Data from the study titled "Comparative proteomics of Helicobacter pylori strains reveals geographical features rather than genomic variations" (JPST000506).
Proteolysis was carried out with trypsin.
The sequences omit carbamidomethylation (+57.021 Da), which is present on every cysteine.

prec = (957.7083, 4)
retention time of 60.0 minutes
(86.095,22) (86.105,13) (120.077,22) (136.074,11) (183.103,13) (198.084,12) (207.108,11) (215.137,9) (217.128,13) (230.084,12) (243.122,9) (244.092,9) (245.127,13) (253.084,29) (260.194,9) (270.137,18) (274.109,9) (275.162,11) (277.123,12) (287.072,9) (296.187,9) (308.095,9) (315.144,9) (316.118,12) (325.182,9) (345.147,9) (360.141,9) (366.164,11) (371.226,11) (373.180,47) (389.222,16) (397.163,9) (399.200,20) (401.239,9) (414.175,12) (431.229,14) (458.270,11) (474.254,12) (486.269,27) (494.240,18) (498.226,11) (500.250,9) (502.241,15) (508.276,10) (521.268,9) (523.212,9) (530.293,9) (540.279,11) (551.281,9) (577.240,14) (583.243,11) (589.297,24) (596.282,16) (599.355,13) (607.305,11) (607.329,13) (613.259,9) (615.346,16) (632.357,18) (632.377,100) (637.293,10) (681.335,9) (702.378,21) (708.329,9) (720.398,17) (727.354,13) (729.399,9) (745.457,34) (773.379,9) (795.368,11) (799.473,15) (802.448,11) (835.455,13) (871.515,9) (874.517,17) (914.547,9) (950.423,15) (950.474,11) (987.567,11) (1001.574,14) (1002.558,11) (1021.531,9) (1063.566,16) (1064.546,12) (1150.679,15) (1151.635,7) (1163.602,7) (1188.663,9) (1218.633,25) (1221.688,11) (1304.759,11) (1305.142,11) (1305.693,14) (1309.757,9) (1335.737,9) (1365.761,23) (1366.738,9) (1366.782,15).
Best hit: DHLGALIDDLVGSYTNNKEDEYFCGSIVIAENQK
Certainty: 90%
Chemical formula: C166H255N43O59S
Precursor error: +1.2 ppm
Explained intensity: 18%
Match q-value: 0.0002
Source protein: DUF262 domain-containing protein (F7218_03275, A0A7K1NZW1)
Protein positions: 37-70
Residues the ladder does not order: D1-A5, V11-F23, C24-G25, A30-E31, N32-K34
Peak annotations:
389.222 y3
589.297 y5
702.378 y6
401.239 y7^2+
914.547 y8
1001.574 y9
1218.633 y11
494.240 b5
607.329 b6
720.398 b7
835.455 b8
950.474 b9
1063.566 b10
500.250 y4-H2O
86.095 imm(L/I)
136.074 imm(Y)